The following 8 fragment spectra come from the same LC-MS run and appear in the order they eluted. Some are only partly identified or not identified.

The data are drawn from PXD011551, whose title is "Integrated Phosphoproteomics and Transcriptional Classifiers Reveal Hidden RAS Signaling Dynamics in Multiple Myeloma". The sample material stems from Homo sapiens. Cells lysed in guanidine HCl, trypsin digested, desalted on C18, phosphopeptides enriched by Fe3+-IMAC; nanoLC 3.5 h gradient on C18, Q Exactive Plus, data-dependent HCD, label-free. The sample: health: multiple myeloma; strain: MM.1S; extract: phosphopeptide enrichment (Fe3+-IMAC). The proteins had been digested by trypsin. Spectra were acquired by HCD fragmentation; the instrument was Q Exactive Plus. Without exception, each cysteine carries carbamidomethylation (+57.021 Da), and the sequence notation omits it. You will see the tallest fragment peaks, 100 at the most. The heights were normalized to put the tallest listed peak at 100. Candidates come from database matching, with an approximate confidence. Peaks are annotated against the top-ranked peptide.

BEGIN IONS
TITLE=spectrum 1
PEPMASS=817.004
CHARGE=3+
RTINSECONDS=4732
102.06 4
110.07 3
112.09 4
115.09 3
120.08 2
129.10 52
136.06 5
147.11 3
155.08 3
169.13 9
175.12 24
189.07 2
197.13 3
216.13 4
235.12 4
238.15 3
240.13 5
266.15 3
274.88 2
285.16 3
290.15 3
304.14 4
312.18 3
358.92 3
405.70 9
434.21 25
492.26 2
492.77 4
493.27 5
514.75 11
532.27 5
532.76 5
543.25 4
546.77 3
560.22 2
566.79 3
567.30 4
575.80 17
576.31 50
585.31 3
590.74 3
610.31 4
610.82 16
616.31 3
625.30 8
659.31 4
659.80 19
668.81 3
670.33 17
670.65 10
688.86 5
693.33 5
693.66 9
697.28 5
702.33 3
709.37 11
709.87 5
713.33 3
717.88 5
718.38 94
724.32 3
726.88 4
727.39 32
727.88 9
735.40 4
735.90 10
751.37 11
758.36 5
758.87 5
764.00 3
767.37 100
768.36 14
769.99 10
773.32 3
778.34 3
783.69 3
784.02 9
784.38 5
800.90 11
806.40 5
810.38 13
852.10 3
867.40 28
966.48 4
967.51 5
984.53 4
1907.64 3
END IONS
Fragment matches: 867.40 is y8 | 434.21 is y8^2 | 175.12 is y1 | 810.38 is y7 | 800.90 is y16-98^2 | 784.02 is p-98^3 | 405.70 is y7^2 | 532.27 is y10^2 | 966.48 is y9 | 102.06 is immonium E | 112.09 is immonium R-17 | 312.18 is y2 | 616.31 is y12-98^2 | 110.07 is immonium H | 566.79 is y11-98^2 | 713.33 is y6 | 560.22 is b11^2
Top candidate: SSS[+79.9663]PHSSPGNTVS[+79.9663]PVGPGSQEHR at M+1
Confidence: 30%
Competing matches: S[+79.9663]SSPHSSPGNTVS[+79.9663]PVGPGSQEHR at M+1 25%; SSSPHSS[+79.9663]PGNTVS[+79.9663]PVGPGSQEHR at M+1 15%; SS[+79.9663]SPHSSPGNTVS[+79.9663]PVGPGSQEHR at M+1 10%; none of these 20%
Same sequence; the site is what is uncertain.

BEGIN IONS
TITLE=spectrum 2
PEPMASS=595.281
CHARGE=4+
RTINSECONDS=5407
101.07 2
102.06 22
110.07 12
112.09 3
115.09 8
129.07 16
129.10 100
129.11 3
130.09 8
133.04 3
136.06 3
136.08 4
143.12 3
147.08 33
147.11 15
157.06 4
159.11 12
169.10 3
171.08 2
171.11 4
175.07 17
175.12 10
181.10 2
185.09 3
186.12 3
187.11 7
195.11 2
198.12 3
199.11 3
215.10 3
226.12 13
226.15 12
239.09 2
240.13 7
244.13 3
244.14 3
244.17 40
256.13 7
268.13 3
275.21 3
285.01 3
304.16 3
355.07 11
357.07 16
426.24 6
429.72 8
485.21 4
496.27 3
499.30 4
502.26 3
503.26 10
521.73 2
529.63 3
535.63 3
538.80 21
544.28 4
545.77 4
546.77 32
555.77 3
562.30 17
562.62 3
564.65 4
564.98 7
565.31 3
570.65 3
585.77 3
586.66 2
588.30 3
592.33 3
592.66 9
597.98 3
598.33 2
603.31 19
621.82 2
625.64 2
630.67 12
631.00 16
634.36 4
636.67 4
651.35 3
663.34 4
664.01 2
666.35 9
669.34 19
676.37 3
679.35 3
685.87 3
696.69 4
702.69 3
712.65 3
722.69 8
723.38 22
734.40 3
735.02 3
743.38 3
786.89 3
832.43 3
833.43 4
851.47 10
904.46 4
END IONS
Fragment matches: 129.10 is y1-18 | 244.17 is y2 | 147.08 is a2 | 723.38 is y7 | 538.80 is y10^2 | 603.31 is y16^3 | 175.07 is b2 | 147.11 is y1 | 110.07 is immonium H | 226.15 is y2-18 | 851.47 is y8 | 666.35 is y6 | 130.09 is y1-17 | 256.13 is b3-18 | 426.24 is y8^2 | 904.46 is y16^2 | 157.06 is b2-18 | 735.02 is y19^3 | 129.11 is immonium R | 112.09 is immonium R-17 | 101.07 is immonium Q
Top candidate: SSVDT[+79.9663]PPRLST[+79.9663]PQKGPSTHPK at M+1
Confidence: 55%
Competing matches: SSVDT[+79.9663]PPRLS[+79.9663]TPQKGPSTHPK at M+1 25%; none of these 20%
Same sequence; the site is what is uncertain.

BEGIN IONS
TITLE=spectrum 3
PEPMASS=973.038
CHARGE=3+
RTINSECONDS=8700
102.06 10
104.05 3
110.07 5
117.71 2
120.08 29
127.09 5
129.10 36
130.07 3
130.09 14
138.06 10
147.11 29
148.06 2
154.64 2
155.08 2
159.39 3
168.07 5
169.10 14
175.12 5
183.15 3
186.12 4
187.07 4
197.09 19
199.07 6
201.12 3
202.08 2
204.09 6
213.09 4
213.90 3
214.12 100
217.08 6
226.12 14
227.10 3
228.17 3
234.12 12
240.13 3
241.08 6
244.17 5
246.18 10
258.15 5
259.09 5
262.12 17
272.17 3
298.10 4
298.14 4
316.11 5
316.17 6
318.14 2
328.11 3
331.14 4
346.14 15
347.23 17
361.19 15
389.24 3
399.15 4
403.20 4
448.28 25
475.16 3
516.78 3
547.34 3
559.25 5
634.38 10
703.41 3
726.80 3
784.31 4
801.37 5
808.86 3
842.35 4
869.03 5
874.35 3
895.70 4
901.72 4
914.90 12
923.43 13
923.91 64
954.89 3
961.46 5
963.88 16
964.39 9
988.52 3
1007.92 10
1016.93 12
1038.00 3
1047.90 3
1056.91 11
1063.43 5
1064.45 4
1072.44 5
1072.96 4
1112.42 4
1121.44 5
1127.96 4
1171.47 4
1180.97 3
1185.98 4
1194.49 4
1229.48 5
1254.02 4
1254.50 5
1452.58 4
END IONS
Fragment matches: 214.12 is b2 | 129.10 is y1-18 | 120.08 is immonium F | 147.11 is y1 | 448.28 is y4 | 197.09 is b2-17 | 347.23 is y3 | 262.12 is int. NF | 963.88 is y17-98^2 | 361.19 is b3 | 130.09 is y1-17 | 234.12 is int. NF-28 | 1056.91 is y19-98^2 | 102.06 is immonium E | 246.18 is y2 | 634.38 is y6 | 199.07 is int. SE-18 | 217.08 is int. SE | 241.08 is int. EE-18 | 110.07 is immonium H | 1229.48 is y22-98^2 | 801.37 is y7 | 316.11 is int. EEG | 259.09 is int. EE | 1121.44 is y20-98^2 | 559.25 is b5-18 | 186.12 is a2 | 784.31 is y14-98^2 | 187.07 is int. EG | 298.10 is int. EEG-18 | 547.34 is y5 | 201.12 is int. VT | 726.80 is y13-98^2 | 228.17 is y2-18 | 475.16 is int. TEED
Top candidate: VNFSEEGETEEDDQDS[+79.9663]SHS[+79.9663]SVTTVK at M+1
Confidence: 60%
Competing matches: VNFSEEGETEEDDQDSS[+79.9663]HS[+79.9663]SVTTVK at M+1 30%
Same sequence; the site is what is uncertain.

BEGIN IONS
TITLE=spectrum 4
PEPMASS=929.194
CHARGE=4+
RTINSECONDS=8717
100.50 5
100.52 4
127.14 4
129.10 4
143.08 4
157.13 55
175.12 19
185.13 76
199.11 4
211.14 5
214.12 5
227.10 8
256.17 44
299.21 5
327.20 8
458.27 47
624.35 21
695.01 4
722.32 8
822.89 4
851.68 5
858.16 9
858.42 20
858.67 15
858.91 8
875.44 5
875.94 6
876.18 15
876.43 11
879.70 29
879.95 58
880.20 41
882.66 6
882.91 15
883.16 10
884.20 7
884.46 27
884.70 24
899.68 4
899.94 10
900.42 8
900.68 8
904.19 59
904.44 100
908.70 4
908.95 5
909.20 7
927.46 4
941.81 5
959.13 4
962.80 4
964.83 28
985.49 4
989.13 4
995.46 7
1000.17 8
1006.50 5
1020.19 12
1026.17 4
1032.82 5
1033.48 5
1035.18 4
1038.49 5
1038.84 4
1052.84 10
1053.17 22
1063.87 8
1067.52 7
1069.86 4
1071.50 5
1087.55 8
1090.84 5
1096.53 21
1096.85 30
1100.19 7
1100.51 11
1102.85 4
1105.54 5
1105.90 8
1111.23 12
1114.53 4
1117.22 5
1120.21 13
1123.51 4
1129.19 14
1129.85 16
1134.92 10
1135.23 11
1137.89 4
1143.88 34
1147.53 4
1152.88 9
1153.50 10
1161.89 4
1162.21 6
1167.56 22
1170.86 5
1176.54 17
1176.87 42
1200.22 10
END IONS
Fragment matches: 904.44 is p-98^4 isotope | 185.13 is b2 | 904.19 is p-98^4 | 157.13 is a2 | 458.27 is y4 | 256.17 is b3 | 1176.87 is y32^3 isotope | 624.35 is y6-98 | 175.12 is y1 | 1176.54 is y32^3 | 882.91 is y32^4 isotope | 1129.19 is y30^3 | 883.16 is y32^4 2nd isotope | 1200.22 is y33^3 | 1152.88 is y31^3 | 722.32 is y6 | 327.20 is b4 | 900.68 is y33^4 isotope | 900.42 is y33^4 | 882.66 is y32^4 | 299.21 is a4 | 1032.82 is y27^3 | 214.12 is int. AAA | 941.81 is b27^3 | 822.89 is y15-98^2
Top candidate: IAAASSDLYLRPGSEQPGRPGSHGYVRS[+79.9663]PS[+79.9663]PSVR at M+2
Confidence: 40%
Competing matches: IAAASS[+79.9663]DLYLRPGSEQPGRPGSHGYVRSPS[+79.9663]PSVR at M+2 15%; IAAASSDLYLRPGSEQPGRPGS[+79.9663]HGYVRSPS[+79.9663]PSVR at M+2 10%; IAAAS[+79.9663]SDLYLRPGSEQPGRPGSHGYVRSPS[+79.9663]PSVR at M+2 10%; none of these 25%
Same sequence; the site is what is uncertain.

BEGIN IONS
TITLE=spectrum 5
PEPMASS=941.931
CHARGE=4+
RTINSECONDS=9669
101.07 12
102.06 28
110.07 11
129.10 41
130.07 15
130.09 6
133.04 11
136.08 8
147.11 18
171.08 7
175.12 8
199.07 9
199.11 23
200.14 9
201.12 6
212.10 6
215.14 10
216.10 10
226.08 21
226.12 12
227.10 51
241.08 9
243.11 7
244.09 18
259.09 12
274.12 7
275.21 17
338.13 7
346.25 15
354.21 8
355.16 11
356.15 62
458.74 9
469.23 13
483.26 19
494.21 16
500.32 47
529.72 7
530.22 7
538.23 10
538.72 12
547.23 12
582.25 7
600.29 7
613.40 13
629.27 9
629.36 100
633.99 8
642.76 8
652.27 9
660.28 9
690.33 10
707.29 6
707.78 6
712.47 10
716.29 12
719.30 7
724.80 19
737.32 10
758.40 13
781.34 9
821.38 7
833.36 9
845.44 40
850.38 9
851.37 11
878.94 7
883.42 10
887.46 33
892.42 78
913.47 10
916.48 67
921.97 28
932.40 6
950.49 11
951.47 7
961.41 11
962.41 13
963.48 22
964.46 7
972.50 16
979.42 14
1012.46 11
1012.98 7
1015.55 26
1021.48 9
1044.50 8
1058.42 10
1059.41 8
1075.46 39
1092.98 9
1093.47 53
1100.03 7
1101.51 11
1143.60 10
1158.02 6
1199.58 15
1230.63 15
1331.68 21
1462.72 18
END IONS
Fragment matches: 629.36 is y6 | 916.48 is y9 | 356.15 is int. PEE | 1093.47 is b9 | 227.10 is int. PE | 129.10 is y1-18 | 845.44 is y8 | 1075.46 is b9-18 | 887.46 is y17^2 | 102.06 is a1 | 921.97 is y18-98^2 | 1015.55 is y10 | 199.11 is int. PT | 226.08 is b2-18 | 1331.68 is y13 | 483.26 is int. PGEAK | 724.80 is b12^2 | 147.11 is y1 | 244.09 is b2 | 1462.72 is y14 | 275.21 is y2 | 972.50 is y19-98^2 | 494.21 is int. HNQN | 1230.63 is y12 | 346.25 is y3 | 979.42 is b8 | 962.41 is b8-17 | 758.40 is y7 | 469.23 is int. PEEL | 259.09 is int. EE | 538.72 is b9-17^2 | 101.07 is immonium Q | 547.23 is b9^2 | 716.29 is b12-17^2 | 1012.46 is y19-18^2 | 961.41 is b8-18 | 133.04 is immonium C(cam) | 355.16 is int. PGEA | 851.37 is b7 | 110.07 is immonium H | 538.23 is b9-18^2 | 216.10 is a2 | 737.32 is b6 | 1143.60 is y11 | 215.14 is int. TL | 660.28 is b11^2 | 1021.48 is y19^2 | 833.36 is b7-18 | 200.14 is int. AK | 1092.98 is y20-17^2 | 241.08 is int. EE-18 | 781.34 is b13^2 | 458.74 is y9^2 | 1012.98 is y19-17^2 | 719.30 is b6-18 | 243.11 is int. NQ | 878.94 is y17-17^2 | 582.25 is b5-18 | 274.12 is int. LC | 338.13 is int. PEE-18 | 1158.02 is y21^2 | 212.10 is int. NP | 130.09 is y1-17
Top candidate: ENENIHNQNPEELCTS[+79.9663]PTLMTSQVASEPGEAKK at M+2
Confidence: 90%
Competing matches: none in contention
Theoretical neutral mass: 3761.6550 Da

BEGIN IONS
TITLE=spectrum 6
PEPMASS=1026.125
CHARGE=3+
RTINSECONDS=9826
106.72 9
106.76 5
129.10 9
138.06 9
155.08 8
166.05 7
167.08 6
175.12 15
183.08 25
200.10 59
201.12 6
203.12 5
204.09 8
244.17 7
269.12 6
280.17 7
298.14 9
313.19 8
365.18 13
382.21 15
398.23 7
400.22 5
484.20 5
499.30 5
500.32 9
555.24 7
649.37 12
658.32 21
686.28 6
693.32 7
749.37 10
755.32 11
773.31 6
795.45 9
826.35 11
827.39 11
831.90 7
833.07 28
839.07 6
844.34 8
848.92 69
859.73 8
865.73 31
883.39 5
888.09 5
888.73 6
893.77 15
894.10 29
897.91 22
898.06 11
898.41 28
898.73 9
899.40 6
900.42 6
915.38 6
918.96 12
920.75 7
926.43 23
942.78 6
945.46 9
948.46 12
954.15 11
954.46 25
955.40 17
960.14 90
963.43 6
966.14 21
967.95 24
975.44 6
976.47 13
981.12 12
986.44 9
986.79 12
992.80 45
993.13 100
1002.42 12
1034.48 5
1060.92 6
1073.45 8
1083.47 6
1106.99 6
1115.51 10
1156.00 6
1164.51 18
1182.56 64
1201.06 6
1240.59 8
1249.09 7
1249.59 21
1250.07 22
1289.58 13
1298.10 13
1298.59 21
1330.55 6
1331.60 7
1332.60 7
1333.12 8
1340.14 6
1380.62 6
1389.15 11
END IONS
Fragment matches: 993.13 is p-98^3 isotope | 1182.56 is y10 | 200.10 is b2 | 992.80 is p-98^3 | 898.41 is b16-98^2 isotope | 183.08 is b2-17 | 967.95 is y16^2 | 897.91 is b16-98^2 | 1164.51 is y19^2 | 382.21 is b4-98 | 175.12 is y1 | 976.47 is y17-98^2 | 1289.58 is y22-17^2 | 918.96 is y16-98^2 | 649.37 is b7-98 | 1389.15 is y24-98^2 | 1115.51 is y19-98^2 | 986.44 is y8 | 313.19 is b3 | 899.40 is y7 | 1156.00 is y19-17^2
Top candidate: AQLS[+79.9663]PGIYDDTSARRT[+79.9663]PVSYQNTMSR at M+2
Confidence: 75%
Competing matches: AQLS[+79.9663]PGIYDDTS[+79.9663]ARRTPVSYQNTMSR at M+2 10%; AQLS[+79.9663]PGIYDDT[+79.9663]SARRTPVSYQNTMSR at M+2 5%
Same sequence; the site is what is uncertain.

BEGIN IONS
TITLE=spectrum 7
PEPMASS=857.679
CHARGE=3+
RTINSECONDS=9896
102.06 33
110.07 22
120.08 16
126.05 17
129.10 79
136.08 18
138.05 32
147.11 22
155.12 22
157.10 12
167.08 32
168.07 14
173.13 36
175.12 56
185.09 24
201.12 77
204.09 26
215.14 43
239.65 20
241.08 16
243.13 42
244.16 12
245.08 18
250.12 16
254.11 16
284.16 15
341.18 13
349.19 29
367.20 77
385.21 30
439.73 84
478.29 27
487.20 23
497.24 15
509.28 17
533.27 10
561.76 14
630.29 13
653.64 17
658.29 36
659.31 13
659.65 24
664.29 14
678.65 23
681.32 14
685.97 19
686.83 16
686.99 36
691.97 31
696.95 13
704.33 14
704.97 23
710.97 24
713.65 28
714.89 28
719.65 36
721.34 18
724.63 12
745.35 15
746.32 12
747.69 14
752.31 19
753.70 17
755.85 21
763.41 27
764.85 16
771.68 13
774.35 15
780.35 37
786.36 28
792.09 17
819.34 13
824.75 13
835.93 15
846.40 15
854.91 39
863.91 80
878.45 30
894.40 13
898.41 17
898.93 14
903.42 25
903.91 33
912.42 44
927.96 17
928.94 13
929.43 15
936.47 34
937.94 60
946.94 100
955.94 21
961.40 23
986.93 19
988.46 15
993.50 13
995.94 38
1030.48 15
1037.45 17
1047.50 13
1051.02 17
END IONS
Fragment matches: 439.73 is y7^2 | 863.91 is y15-98^2 | 201.12 is b2 | 175.12 is y1 | 995.94 is y17-98^2 | 173.13 is a2 | 102.06 is immonium E | 878.45 is y7 | 385.21 is b4-98 | 478.29 is y3 | 110.07 is immonium H | 239.65 is y3^2 | 721.34 is y12-98^2 | 764.85 is y13-98^2 | 686.83 is y11^2 | 120.08 is immonium F | 284.16 is b3-18 | 497.24 is y8^2 | 561.76 is y9^2 | 630.29 is y10^2 | 746.32 is b7-98
Top candidate: LSTT[+79.9663]PS[+79.9663]PTSS[+79.9663]LHEDGVEDFRR
Confidence: 55%
Competing matches: LST[+79.9663]TPS[+79.9663]PTSS[+79.9663]LHEDGVEDFRR 25%; LSTT[+79.9663]PS[+79.9663]PTS[+79.9663]SLHEDGVEDFRR 5%; LS[+79.9663]TTPS[+79.9663]PTSS[+79.9663]LHEDGVEDFRR 5%
Same sequence; the site is what is uncertain.

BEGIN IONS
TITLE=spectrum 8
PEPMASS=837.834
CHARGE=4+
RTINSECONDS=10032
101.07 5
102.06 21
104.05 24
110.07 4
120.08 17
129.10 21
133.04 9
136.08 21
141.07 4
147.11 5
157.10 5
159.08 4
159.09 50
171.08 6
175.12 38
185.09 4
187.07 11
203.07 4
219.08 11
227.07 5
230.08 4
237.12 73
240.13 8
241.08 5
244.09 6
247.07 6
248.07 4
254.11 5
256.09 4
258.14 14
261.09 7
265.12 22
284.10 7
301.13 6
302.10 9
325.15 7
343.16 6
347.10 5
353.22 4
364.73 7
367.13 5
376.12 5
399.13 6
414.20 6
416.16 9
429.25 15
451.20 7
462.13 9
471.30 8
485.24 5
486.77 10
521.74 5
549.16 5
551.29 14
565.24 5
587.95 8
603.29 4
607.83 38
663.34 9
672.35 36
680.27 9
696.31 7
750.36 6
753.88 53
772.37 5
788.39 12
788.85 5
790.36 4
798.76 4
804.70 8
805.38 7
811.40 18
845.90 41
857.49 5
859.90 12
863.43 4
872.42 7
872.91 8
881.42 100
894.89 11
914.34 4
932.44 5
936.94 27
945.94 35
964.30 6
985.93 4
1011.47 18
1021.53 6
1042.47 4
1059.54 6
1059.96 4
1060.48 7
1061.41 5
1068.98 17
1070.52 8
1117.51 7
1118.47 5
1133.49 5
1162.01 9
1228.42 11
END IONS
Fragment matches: 881.42 is y15-98^2 | 237.12 is a2 | 753.88 is y12^2 | 159.09 is immonium W | 845.90 is y14-98^2 | 607.83 is y10^2 | 175.12 is y1 | 672.35 is y11^2 | 945.94 is y16-98^2 | 104.05 is immonium M | 265.12 is b2 | 102.06 is immonium E | 136.08 is immonium Y | 811.40 is y13^2 | 1011.47 is y17-98^2 | 1068.98 is y18-98^2 | 429.25 is y7^2 | 551.29 is y9^2 | 894.89 is y14^2 | 219.08 is int. DM-28 | 187.07 is int. GE | 1228.42 is b10 | 486.77 is y8^2 | 1162.01 is y20-98^2 | 462.13 is int. CGED | 416.16 is int. WND | 663.34 is y11-18^2 | 302.10 is int. GED | 133.04 is immonium C(cam) | 680.27 is b5 | 471.30 is y4 | 364.73 is y6^2 | 451.20 is b3 | 261.09 is int. ME | 301.13 is int. WN | 247.07 is int. DM | 565.24 is b4 | 857.49 is y7 | 376.12 is int. EDM | 347.10 is int. CGE | 203.07 is int. DS | 248.07 is int. SC | 159.08 is int. GE-28 | 230.08 is int. ND | 985.93 is y16-18^2
Top candidate: TYWNDSCGEDMEAS[+79.9663]DYELEDETRPAKR at M+1
Confidence: 99%
Competing matches: none in contention
Theoretical neutral mass: 3346.3068 Da